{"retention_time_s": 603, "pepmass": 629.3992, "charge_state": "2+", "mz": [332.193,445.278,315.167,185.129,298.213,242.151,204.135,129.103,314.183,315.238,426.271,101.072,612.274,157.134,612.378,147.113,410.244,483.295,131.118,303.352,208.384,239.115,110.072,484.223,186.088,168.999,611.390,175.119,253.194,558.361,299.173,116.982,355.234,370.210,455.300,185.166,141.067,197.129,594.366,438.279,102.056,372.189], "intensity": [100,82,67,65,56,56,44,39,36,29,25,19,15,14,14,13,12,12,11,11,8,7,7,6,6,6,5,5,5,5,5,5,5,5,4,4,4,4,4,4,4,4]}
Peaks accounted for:
  332.193 y3
  445.278 b4
  315.167 y3-17
  185.129 internal LA
  298.213 internal ALL
  242.151 internal LQ
  204.135 y2
  129.103 y1-18
  314.183 y3-18
  426.271 internal ALLQ
  101.072 imm Q
  157.134 internal LA-28
  612.378 b6-17
  147.113 y1
  186.088 internal QG
  611.390 b6-18
  558.361 b5
  299.173 b3-18
  355.234 internal LLQ
Matches:
#1 TSKKLAALLQGK	0.90
Modified residues: none | Calculated monoisotopic mass: 1256.7816 Da | Backbone bonds with an ion: 5 of 11 | From protein: Transcription factor Ovo-like 2 (OVOL2, Q9BRP0) | Location: 246-257 | Taxon: Homo sapiens | Neutral mass: 1256.784 Da

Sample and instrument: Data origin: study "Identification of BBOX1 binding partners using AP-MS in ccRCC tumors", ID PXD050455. The sample was sourced from Homo sapiens. Recorded for this sample: material: cell-derived xenograft tumor; extract: HA-agarose immunoprecipitate, tryptic digest. The enzyme used for digestion was trypsin. These are HCD spectra acquired on Q Exactive HF.